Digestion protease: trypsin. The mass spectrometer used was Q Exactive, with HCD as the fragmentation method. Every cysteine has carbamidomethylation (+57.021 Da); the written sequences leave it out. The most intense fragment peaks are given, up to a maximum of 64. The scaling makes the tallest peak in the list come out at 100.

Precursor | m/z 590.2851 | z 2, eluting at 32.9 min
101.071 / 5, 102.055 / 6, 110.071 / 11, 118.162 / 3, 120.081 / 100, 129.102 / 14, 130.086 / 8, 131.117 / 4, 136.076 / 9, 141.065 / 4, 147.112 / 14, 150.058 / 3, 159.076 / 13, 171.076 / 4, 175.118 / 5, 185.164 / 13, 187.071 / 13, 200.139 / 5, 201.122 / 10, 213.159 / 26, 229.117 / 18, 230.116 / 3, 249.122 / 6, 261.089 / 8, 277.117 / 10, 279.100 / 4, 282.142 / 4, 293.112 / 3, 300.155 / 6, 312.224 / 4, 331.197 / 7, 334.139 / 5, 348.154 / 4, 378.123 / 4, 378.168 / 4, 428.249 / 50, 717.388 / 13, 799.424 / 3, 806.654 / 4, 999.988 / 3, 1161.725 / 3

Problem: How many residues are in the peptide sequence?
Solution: The peptide is 11 residues long.

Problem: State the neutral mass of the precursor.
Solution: 1178.556 Da. Working: subtract the proton mass 1.00728 from the m/z, then multiply by 2.

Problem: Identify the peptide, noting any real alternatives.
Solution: DAFEAAFPPSK - 99%

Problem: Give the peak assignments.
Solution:
ion	m/z
E immonium	102.055
F immonium	120.081
y1-H2O	129.102
y1-NH3	130.086
y1	147.112
a2	159.076
b2	187.071
int. FE-CO	249.122
int. FE	277.117
int. PPS	282.142
y3	331.197
b3	334.139
int. AFE	348.154
y4	428.249
y7	717.388

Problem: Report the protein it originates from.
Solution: E3 ubiquitin-protein ligase listerin (LTN1, O94822), residues 168 to 178.

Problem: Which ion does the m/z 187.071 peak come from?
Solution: The peak at m/z 187.071 is assigned to b2, which represents the first 2 residues (DA), charge 1+.

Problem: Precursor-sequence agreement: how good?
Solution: The calculated m/z comes out at 590.2877, for an error of -4.4 ppm.